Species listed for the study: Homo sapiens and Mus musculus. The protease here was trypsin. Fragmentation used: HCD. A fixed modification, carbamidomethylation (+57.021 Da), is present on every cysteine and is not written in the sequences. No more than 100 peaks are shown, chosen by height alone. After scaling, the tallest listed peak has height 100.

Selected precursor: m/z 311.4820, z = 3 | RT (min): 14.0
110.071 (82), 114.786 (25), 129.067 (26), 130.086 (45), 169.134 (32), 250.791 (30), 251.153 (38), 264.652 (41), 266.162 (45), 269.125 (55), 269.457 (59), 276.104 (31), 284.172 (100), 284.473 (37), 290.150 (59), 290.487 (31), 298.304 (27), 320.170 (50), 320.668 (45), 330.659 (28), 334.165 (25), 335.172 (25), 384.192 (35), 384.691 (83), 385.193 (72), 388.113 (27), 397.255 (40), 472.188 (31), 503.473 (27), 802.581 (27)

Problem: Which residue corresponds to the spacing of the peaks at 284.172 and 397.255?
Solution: A difference of 113.083 is observed; it matches leucine or isoleucine (L/I), residue mass 113.084.

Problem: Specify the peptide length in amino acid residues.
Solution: A total of 7 residues.

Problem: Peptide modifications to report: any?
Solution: Yes: oxidation on M1.

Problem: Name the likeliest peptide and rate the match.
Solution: M(+15.99)QEMLHK 0.95

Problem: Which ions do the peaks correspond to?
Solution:
284.172 y2
397.255 y3
264.652 y4++
276.104 b2
130.086 y1-NH3
266.162 y2-H2O
320.170 y5-H2O++
384.192 y6-H2O++
384.691 y6-NH3++
388.113 b3-NH3
472.188 b4-CH4SO
290.150 prec-CH4SO+++
110.071 Imm-H
290.487 prec-CH4SO+++ isotope
385.193 y6-NH3++ isotope

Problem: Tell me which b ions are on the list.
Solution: b2.

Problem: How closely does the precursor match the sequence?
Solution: theoretical_mz=311.4825; error=-1.5 ppm.

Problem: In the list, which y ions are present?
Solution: y2, y3 and y4.

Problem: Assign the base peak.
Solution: m/z 284.172 is y2: the last 2 residues (HK), charge 1+.